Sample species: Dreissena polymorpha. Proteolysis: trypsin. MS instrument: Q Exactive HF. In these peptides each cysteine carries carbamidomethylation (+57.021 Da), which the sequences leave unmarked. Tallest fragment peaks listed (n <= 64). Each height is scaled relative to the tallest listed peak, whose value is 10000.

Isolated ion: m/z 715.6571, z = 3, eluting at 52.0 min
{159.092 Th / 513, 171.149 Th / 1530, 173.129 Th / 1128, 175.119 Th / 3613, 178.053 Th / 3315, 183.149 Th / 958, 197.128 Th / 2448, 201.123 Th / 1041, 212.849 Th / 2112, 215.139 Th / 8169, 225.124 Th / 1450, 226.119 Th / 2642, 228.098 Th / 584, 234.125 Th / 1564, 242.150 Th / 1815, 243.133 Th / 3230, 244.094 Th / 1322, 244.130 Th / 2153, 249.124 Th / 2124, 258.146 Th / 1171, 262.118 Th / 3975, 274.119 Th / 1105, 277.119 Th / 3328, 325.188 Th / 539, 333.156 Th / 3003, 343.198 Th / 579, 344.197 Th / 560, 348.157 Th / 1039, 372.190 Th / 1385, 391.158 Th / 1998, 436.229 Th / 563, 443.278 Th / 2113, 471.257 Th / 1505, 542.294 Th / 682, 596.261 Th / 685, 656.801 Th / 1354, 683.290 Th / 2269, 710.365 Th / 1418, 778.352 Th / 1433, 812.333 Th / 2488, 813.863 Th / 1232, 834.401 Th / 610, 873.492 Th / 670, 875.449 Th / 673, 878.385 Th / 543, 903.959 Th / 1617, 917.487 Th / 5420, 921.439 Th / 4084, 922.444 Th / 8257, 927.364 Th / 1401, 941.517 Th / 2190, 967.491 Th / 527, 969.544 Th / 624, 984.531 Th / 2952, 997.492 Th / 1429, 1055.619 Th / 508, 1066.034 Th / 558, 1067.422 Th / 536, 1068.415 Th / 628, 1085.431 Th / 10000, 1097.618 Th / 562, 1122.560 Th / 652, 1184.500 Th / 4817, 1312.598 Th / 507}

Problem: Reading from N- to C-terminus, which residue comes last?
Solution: Arginine, written R.

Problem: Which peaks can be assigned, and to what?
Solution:
ion	m/z
y1	175.119
y3	436.229
y4	596.261
y5	683.290
y6	812.333
y7	927.364
y9	1085.431
y10	1184.500
y11	1312.598
y11++	656.801
y14++	778.352
y15++	813.863
y16++	878.385
b2	243.133
y9-H2O	1067.422
y9-NH3	1068.415
b2-H2O	225.124
b3-H2O	372.190
a2	215.139
int. GAN(+0.98)	244.094
int. VGT	258.146
int. N(+0.98)KV	343.198
int. FEA	348.157

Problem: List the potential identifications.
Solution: ELFEAGAN(+0.98)KVGTDESCFNR
Conf.: probable